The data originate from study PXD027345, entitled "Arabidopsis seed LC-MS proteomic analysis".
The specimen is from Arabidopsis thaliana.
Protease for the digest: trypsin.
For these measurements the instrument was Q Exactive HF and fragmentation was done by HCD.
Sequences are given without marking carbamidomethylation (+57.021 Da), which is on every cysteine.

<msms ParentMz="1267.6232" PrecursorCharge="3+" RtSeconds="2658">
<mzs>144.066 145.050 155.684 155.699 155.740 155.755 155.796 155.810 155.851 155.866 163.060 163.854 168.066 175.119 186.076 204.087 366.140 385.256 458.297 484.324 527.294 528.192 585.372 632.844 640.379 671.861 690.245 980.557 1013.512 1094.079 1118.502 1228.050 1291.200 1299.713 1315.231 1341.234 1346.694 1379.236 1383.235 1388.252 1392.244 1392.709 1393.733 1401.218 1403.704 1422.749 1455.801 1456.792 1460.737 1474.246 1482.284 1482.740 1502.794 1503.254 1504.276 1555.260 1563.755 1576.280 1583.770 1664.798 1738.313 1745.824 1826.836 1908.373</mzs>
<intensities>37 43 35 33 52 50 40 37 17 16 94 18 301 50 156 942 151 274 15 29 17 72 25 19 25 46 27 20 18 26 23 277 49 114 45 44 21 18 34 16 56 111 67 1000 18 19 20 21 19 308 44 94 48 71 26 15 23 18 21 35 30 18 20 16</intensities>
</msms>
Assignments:
| m/z | ion |
|---|---|
| 175.119 | y1 +R |
| 385.256 | y3 +PL |
| 484.324 | y4 +V |
| 585.372 | y5 +T |
| 527.294 | b5 |
| 640.379 | b6 +I |
| 980.557 | b10 |
| 671.861 | b13^2 +TNF |
| 1455.801 | b14 +I |
| 144.066 | HexNAc fragment oxonium |
| 168.066 | HexNAc-2H2O oxonium |
| 186.076 | HexNAc-H2O oxonium |
| 204.087 | HexNAc oxonium |
| 366.140 | HexHexNAc oxonium |
| 528.192 | Hex2HexNAc oxonium |
| 1299.713 | Y0^2 |
| 1502.794 | Y2^2 |
| 1456.792 | b14 isotope |
Likeliest peptide: GDVVRIPSGVTNFITNTNQTVPLR, glycosylated (about 1200 Da of glycan, composition uncertain), taking the precursor as the M+2 isotope peak (confidence 90%)